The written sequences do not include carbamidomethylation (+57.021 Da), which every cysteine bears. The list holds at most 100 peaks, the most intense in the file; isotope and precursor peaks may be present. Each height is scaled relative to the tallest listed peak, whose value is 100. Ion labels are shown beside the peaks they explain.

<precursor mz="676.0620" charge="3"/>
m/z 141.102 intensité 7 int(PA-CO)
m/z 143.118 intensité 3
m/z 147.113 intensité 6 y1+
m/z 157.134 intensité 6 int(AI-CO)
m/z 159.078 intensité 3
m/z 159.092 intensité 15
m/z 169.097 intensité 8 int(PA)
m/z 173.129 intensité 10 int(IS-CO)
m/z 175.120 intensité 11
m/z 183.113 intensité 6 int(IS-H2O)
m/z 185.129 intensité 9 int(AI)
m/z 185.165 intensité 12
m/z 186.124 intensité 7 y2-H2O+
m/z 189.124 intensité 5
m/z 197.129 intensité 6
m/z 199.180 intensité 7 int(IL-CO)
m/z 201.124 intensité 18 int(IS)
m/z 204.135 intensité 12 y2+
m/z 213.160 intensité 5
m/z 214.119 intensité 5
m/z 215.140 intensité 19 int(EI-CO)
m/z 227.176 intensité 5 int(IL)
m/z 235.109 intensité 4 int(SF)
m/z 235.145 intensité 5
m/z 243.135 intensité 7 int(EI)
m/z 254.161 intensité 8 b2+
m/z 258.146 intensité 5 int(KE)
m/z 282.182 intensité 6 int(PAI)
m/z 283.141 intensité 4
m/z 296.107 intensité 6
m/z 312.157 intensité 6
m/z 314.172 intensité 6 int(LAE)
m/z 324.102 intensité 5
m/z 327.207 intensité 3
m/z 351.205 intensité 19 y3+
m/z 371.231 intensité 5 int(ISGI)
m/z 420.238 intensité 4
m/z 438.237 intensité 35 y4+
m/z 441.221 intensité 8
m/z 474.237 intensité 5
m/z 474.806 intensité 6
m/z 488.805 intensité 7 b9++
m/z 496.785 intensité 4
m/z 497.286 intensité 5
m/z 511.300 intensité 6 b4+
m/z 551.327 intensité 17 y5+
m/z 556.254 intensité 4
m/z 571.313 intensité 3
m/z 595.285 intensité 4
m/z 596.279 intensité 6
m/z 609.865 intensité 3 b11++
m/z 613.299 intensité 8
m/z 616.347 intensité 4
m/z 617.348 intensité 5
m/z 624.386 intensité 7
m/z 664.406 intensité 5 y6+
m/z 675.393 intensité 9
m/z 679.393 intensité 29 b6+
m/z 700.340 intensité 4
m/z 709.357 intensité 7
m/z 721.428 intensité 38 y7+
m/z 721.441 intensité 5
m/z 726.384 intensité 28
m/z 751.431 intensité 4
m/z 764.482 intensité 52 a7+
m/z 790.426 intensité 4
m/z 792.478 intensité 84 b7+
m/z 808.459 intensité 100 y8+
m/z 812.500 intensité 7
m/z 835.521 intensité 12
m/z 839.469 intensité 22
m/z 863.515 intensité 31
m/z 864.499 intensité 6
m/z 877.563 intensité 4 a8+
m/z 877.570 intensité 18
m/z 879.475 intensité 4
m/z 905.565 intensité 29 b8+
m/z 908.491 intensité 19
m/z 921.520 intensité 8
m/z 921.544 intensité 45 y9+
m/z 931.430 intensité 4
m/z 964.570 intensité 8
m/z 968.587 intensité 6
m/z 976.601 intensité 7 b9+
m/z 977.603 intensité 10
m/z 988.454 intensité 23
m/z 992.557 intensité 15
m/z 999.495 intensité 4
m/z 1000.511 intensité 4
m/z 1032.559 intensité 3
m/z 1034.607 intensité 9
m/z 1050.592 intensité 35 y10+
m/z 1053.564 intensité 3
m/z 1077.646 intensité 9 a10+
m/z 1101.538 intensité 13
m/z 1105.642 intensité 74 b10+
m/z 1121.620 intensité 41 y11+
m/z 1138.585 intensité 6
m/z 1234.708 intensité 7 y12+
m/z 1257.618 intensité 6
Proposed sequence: RPKEPAILAEISGIISFGK - confident, 99%
PTMs: none
Chemical formula: C93H156N24O26
Monoisotopic mass: 2025.1623 Da
Precursor mass error: +0.9 ppm
Share of listed intensity explained: 63%
Bond coverage: 15 of 18
From protein: DNA-directed RNA polymerase subunit beta' (rpoC, A0A7H8UAG5)
Taxon: Enterobacter cloacae
Measured neutral mass: 2025.164 Da
Stretches of unproven order: R1-P2, K3-E4, P5-A6

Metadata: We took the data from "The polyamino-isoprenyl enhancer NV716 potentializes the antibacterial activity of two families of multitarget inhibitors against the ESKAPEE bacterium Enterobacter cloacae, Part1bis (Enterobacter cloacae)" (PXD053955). Source species: Enterobacter cloacae. Sample details: strain: ATCC 23355; material: cell lysate; extract: streptavidin enrichment of click-labelled proteins. The enzyme used for digestion was trypsin. The instrument in this experiment was Q Exactive Plus. Multiply charged fragments may be listed at their singly charged m/z, since the data were charge-deconvoluted.